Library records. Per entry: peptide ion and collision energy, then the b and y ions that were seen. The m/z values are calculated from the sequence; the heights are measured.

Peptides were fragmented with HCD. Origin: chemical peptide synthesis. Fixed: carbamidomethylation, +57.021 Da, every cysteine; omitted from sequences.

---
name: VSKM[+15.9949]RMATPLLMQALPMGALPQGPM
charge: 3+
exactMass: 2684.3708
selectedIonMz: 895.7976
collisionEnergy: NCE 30
mz_values: [150.058,247.111,304.133,432.191,461.236,529.244,566.304,622.846,642.328,688.367,752.396,770.387,787.914,844.456,892.983,921.464,987.014,998.480,1022.532,1079.074,1131.601,1191.630,1220.141,1244.685,1375.726,1687.906]
intensity_values: [30,759,430,50,10,999,50,100,80,70,180,20,300,230,20,80,40,160,130,120,30,30,30,60,40,90]
ann: ["y1","y2","y3","y4","b8++","y5","b10++","b11++","y6","b12++","b13++","y8","b14++","b15++","b16++","b8","b18++","y10","b19++","b20++","b10","b22++","b23++","b11","b12","b15"]

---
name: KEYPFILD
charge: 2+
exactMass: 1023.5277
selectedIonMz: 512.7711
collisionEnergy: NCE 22
mz_values: [134.045,247.129,333.168,360.213,389.710,421.208,446.252,518.261,604.334,665.329,767.397,778.413,891.497]
intensity_values: [80,350,20,10,90,70,80,10,60,200,10,999,130]
ann: ["y1","y2","b5++","y3","b6++","b3","b7++","b4","y5","b5","y6","b6","b7"]

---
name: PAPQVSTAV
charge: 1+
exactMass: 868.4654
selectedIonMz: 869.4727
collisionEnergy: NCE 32
mz_values: [169.097,189.123,266.150,290.171,394.208,476.271,493.277,580.309,681.357,701.383,752.394,772.420]
intensity_values: [140,20,60,20,959,90,559,200,80,999,120,80]
ann: ["b2","y2","b3","y3","b4","y5","b5","b6","b7","y7","b8","y8"]

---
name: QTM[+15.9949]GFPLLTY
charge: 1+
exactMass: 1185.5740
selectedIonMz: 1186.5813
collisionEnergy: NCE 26
mz_values: [230.114,377.149,396.213,434.170,581.239,606.350,678.292,753.418,791.376,810.440,904.460,957.475,1005.507]
intensity_values: [10,20,40,30,350,999,30,50,160,40,270,40,130]
ann: ["b2","b3","y3","b4","b5","y5","b6","y6","b7","y7","b8","y8","b9"]

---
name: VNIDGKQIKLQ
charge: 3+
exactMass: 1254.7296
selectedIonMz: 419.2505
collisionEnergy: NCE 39
mz_values: [147.076,214.119,260.160,314.177,379.250,388.255,407.761,465.274,501.340,521.816,629.398,757.493,814.515,929.541]
intensity_values: [999,330,470,100,50,480,140,120,180,10,100,20,50,70]
ann: ["y1","b2","y2","b6++","y6++","y3","y7++","y8++","y4","y9++","y5","y6","y7","y8"]

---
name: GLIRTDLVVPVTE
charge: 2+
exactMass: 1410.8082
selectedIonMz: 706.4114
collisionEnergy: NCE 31
mz_values: [148.060,249.108,348.177,434.766,440.298,445.229,484.300,532.827,544.298,656.373,769.457,868.525,967.594,1163.715]
intensity_values: [70,539,20,20,10,579,10,30,60,80,80,320,999,160]
ann: ["y1","y2","y3","b8++","b4","y4","b9++","b10++","y5","b6","b7","b8","b9","b11"]

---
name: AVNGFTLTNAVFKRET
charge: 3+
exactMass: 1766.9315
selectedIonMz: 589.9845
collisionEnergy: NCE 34
mz_values: [120.066,171.113,285.156,340.690,342.177,390.224,405.209,425.743,482.764,533.288,589.830,640.354,680.373,682.372,713.888,742.399,779.441,799.420,804.425,850.478,964.521,1065.569,1178.653,1279.700,1426.769]
intensity_values: [40,819,140,30,100,40,330,70,170,849,539,859,809,20,260,500,509,599,40,420,669,999,350,320,20]
ann: ["y1","b2","b3","y5++","b4","y6++","y3","y7++","y8++","y9++","y10++","y11++","y5","b13++","y12++","y13++","y6","y14++","b8","y7","y8","y9","y10","y11","y12"]

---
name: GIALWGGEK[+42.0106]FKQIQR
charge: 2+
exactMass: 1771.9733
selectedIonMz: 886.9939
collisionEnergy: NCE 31
mz_values: [171.113,175.119,242.150,303.178,355.234,416.262,495.298,541.313,544.320,559.819,588.330,598.335,616.841,672.415,709.881,766.423,784.399,801.941,819.484,858.483,989.589,1118.632,1175.653,1229.668,1232.675,1357.726,1418.754,1531.838,1602.875]
intensity_values: [190,70,699,90,160,100,30,80,140,10,70,30,270,110,529,240,30,210,170,10,140,80,260,10,999,30,569,70,10]
ann: ["b2","y1","b3","y2","b4","y3","y7++","b5","y4","y8++","y9++","b6","y10++","y5","y11++","y12++","b8","y13++","y6","y14++","y7","y8","y9","b11","y10","b12","y11","y12","y13"]

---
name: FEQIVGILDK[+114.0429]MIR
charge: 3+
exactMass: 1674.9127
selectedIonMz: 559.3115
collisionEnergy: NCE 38
mz_values: [175.119,277.118,288.203,331.194,388.708,405.177,419.243,445.250,501.792,518.261,530.303,579.837,617.329,661.381,674.351,776.408,787.435,889.492,1002.576,1059.598,1158.666,1271.750]
intensity_values: [300,340,190,40,30,400,310,140,50,110,30,30,30,629,90,999,20,979,160,769,450,40]
ann: ["y1","b2","y2","y4++","y5++","b3","y3","y6++","y7++","b4","y8++","y9++","b5","y4","b6","y5","b7","y6","y7","y8","y9","y10"]

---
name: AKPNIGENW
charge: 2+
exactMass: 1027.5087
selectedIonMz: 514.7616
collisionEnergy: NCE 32
mz_values: [200.139,205.097,297.192,319.140,411.235,524.319,581.341,618.288,710.383,824.426,829.384,957.479]
intensity_values: [929,999,150,400,60,200,50,130,300,619,649,40]
ann: ["b2","y1","b3","y2","b4","b5","b6","y5","b7","b8","y7","y8"]

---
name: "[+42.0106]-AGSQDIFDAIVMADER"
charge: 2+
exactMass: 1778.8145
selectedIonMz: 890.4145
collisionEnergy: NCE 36
mz_values: [171.076,175.119,258.108,304.162,386.167,419.188,490.226,501.194,614.278,621.266,720.334,761.346,833.419,876.373,904.456,947.411,1019.483,1166.551,1279.635,1394.662,1522.721]
intensity_values: [130,340,260,999,130,130,180,709,260,430,569,40,260,30,470,60,470,879,190,210,30]
ann: ["b2","y1","b3","y2","b4","y3","y4","b5","b6","y5","y6","b7","y7","b8","y8","b9","y9","y10","y11","y12","y13"]

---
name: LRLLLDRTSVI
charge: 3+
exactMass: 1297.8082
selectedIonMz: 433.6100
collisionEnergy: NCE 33
mz_values: [132.102,231.170,270.192,383.277,440.790,491.314,496.361,534.830,575.351,584.364,609.445,690.378,724.472,803.462,1068.652]
intensity_values: [569,20,60,50,110,80,100,999,60,270,20,50,120,20,30]
ann: ["y1","y2","b2","b3","b7++","b8++","b4","b9++","y5","b10++","b5","y6","b6","y7","b9"]

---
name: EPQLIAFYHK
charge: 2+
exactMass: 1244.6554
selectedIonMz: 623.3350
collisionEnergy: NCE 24
mz_values: [147.113,227.103,284.172,355.161,446.258,447.235,468.245,510.287,558.814,581.329,594.303,652.366,665.341,778.425,891.509,1019.567,1099.557]
intensity_values: [90,20,120,30,20,120,40,120,160,40,240,20,999,470,160,70,20]
ann: ["y1","b2","y2","b3","y7++","y3","b4","y8++","y9++","b5","y4","b6","y5","y6","y7","y8","b9"]